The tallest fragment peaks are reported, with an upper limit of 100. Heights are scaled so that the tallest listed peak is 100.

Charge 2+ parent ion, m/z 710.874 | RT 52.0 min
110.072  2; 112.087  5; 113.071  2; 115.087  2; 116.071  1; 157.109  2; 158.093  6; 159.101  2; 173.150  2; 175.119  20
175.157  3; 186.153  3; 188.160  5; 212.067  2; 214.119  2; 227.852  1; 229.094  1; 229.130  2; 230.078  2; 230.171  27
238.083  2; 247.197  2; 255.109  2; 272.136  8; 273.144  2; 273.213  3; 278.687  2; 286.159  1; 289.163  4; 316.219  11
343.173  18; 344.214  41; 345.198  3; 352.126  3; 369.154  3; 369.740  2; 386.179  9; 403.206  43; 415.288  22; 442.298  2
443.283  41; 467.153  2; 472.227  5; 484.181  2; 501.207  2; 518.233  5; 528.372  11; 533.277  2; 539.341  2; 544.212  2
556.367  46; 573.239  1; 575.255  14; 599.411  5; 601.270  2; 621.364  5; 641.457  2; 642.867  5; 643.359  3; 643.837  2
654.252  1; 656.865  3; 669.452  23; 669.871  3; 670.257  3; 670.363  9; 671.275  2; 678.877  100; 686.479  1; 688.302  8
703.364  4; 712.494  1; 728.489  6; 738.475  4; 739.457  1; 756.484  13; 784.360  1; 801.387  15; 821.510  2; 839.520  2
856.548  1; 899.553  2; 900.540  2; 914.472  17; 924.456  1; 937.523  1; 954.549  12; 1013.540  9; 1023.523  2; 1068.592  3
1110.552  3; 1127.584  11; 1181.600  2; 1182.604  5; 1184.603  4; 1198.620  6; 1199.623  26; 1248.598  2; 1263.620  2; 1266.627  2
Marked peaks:
Imm-R-NH3	112.087
y1-H2O	157.109
y1-NH3	158.093
y1	175.119
internal NN	229.094
internal DN	230.078
whole tag	230.171
y2-NH3	272.136
y2	289.163
a1	316.219
b1	344.214
y3-NH3	386.179
y3	403.206
a2	415.288
b2	443.283
y4-NH3	501.207
y4	518.233
a3	528.372
b3-NH3	539.341
b3	556.367
y5-CH4SO	601.270
a4	641.457
b4	669.452
prec-CH4SO++	678.877
y6-CH4SO	688.302
a5	728.489
b5-H2O	738.475
b5-NH3	739.457
b5	756.484
y7-CH4SO	801.387
b6-CH4SO	839.520
y8-CH4SO	914.472
b7-CH4SO	954.549
y9-CH4SO	1013.540
b8-CH4SO	1068.592
Ranking:
  [TMT6plex]-NVILSM[Oxidation]DNNR	secure, 99%
Modifications: a TMT 6/10/11-plex tag on the N-terminus and oxidation on M6
Calculated mass: 1419.7343 Da
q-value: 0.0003
From protein: Keratin, type II cytoskeletal 1 (KRT1, P04264)
Location: 334-343
Precursor neutral mass: 1419.733 Da
Peptide ends: one end was not made by the enzyme
Stretches of unproven order: none

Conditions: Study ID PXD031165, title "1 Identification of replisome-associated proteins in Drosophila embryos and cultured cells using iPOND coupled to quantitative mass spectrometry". In terms of species, the sample is from Drosophila melanogaster. The sample: extract: iPOND streptavidin pull-down of EdU-labelled nascent chromatin; multiplexed conditions: EdU pulse and thymidine chase replicates. Protease used: trypsin. Fragmentation was done with HCD.